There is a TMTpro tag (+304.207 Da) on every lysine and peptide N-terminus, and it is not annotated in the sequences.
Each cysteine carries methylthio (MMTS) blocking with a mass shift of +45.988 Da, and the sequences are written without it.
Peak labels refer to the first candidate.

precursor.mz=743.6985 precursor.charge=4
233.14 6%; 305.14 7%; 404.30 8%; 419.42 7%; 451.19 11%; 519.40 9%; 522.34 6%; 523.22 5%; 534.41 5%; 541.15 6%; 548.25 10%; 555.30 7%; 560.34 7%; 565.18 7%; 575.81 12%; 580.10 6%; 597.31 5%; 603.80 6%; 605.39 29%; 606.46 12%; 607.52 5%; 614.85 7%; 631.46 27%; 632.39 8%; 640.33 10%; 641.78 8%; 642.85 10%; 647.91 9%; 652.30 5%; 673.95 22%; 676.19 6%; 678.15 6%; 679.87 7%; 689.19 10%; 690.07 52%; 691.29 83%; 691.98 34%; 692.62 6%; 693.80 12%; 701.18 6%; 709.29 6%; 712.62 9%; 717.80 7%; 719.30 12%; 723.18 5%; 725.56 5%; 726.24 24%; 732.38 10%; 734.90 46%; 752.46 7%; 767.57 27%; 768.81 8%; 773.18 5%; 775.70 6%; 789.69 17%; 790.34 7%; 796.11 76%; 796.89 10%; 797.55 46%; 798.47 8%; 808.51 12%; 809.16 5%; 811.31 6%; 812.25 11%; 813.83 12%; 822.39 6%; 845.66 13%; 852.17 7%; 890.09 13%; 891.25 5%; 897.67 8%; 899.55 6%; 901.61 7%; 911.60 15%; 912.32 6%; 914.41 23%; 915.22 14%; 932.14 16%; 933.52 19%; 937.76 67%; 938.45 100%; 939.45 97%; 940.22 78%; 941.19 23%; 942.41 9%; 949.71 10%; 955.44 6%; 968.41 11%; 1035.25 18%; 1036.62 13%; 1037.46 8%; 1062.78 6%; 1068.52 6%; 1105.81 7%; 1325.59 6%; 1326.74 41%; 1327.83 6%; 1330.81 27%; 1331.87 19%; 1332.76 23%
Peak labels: 451.19 = y1 | 548.25 = y2 | 605.39 = y3 | 519.40 = y4²⁺ | 690.07 = y7²⁺ | 796.11 = y9²⁺ | 845.66 = y10²⁺ | 404.30 = b1 | 719.30 = b4 | 641.78 = b6²⁺ | 691.29 = b7²⁺ | 797.55 = b9²⁺ | 911.60 = b11²⁺ | 968.41 = b12²⁺ | 606.46 = y3 isotope
Best candidate: VEGEMKVPDVEIKGPK (almost certain, 99%)
Molecular formula: C109[13C]28H231N23[15N]8O37S
Calculated mass: 2970.7570 Da
Precursor mass error: +2.7 ppm
Matched intensity: 24%
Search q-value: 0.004
Source protein: Neuroblast differentiation-associated protein AHNAK (AHNAK, Q09666)
Location: 1220-1235
Precursor neutral mass: 2970.765 Da
Order not shown by the fragments: E2-E4, M5-K6, P8-D9, V10-E11

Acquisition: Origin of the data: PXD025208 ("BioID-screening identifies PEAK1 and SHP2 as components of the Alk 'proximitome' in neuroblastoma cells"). The sample originates from Homo sapiens. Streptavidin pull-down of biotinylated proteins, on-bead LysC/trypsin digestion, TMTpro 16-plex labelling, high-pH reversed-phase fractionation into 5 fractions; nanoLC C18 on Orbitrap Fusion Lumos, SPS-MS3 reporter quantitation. Sample conditions: strain: neuroblastoma cell line expressing inducible ALK-BirA*; material: cells; extract: streptavidin pull-down of biotinylated proteins. Digestion of the proteins employed trypsin. Precursors were fragmented using CID; instrument: Orbitrap Fusion Lumos. Fragments were measured at unit resolution, so match them within 0.5 m/z.